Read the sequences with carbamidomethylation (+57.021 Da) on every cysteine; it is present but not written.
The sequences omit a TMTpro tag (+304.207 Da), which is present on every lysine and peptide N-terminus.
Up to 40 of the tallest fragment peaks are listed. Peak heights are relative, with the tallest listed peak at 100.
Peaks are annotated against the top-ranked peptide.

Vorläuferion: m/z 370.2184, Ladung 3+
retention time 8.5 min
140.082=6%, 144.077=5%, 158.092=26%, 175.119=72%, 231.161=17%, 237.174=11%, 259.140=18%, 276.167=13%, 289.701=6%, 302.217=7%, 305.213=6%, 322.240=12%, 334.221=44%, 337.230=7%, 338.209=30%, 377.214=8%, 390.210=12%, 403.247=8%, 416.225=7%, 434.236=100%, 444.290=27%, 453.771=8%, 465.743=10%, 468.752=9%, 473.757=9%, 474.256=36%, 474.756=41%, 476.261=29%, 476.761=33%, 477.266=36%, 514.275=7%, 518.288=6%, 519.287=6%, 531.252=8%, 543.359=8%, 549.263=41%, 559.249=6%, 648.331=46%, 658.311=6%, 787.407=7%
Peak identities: 158.092 [y1-NH3], 175.119 [y1], 231.161 [b1(2+)], 259.140 [y2-NH3], 276.167 [y2], 305.213 [tag ion], 338.209 [b3(2+)], 377.214 [y3], 416.225 [y4-H2O], 434.236 [y4], 531.252 [y5-H2O], 543.359 [b2-NH3], 549.263 [y5], 648.331 [y6]
Putative peptide: RVDGTTR - almost certain
PTMs: only the fixed ones
Molecular formula: C39[13C]7H82N14[15N]2O15
Calculated monoisotopic mass: 1107.6321 Da
Matched intensity: 50%
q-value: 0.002
Source protein: Actin-binding protein WASF3 (Wasf3, Q8VHI6)
Location: 184-190

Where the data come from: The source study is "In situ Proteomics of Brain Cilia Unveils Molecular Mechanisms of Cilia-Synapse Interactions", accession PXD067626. Sample from Mus musculus. Digestion enzyme: trypsin. Fragmentation mode: HCD.